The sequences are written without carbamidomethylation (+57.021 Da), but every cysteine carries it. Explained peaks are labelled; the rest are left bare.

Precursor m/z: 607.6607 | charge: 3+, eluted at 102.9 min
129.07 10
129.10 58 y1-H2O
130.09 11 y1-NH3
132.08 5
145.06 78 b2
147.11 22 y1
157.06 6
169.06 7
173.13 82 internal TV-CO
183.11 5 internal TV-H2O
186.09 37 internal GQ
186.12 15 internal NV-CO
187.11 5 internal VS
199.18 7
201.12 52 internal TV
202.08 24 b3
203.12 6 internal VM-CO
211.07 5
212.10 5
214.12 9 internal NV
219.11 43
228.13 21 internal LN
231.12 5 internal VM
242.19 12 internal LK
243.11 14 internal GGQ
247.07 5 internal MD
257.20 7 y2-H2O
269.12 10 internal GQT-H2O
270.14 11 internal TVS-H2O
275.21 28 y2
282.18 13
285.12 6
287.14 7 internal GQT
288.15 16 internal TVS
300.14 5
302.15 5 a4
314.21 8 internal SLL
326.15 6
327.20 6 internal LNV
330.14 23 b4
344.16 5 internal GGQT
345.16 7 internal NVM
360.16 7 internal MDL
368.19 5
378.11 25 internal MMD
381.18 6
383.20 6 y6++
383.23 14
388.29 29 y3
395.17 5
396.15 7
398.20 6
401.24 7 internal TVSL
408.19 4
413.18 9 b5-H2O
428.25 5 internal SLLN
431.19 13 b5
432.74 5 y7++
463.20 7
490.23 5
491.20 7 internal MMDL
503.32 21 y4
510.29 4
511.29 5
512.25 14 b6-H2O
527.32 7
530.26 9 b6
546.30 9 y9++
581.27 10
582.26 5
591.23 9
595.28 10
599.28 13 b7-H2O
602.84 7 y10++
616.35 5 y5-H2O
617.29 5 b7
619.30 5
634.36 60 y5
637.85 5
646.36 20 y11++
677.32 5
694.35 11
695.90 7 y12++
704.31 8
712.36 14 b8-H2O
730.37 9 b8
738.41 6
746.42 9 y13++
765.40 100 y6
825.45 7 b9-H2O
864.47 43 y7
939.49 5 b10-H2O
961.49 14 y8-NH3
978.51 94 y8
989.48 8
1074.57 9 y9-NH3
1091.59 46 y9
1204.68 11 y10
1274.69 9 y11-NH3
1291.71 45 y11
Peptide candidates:
* SGGQTVSLLNVMMDLKK	confident, 99%
Mods: none
Calculated mass: 1819.9536 Da
Error: +3.7 ppm
Matched intensity: 82%
Bond coverage: 15 of 16
Source protein: Chromodomain-helicase-DNA-binding protein Mi-2 homolog isoform X1 (LOC113504594, A0A7E5WPT3)
Observed mass: 1819.960 Da

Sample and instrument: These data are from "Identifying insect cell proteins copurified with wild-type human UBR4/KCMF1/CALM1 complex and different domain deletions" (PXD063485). Material from Trichoplusia ni was analysed. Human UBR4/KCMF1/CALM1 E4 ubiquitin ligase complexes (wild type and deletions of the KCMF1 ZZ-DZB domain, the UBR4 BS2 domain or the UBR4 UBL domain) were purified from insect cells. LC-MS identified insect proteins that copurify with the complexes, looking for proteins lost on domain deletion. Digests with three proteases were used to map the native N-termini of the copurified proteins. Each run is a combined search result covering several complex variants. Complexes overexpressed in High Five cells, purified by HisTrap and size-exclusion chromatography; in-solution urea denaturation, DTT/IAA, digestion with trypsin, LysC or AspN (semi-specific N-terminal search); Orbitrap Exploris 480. Proteins were digested with trypsin. MS2 spectra: HCD, acquired on Orbitrap Exploris 480.